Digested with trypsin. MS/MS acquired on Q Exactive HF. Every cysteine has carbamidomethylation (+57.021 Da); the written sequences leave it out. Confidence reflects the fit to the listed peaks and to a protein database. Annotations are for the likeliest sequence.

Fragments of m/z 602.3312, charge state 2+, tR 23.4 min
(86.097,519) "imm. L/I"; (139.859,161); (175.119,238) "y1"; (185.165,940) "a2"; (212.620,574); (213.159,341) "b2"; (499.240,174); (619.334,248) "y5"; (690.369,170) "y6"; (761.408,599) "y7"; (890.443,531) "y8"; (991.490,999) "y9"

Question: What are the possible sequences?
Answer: VLTEAAMQGKR, firm, 99%

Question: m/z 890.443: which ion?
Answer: At m/z 890.443: y8, corresponding to the last 8 residues (EAAMQGKR), charge 1+.

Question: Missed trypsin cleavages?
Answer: Yes, 1: after K10.

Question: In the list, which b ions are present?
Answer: b2.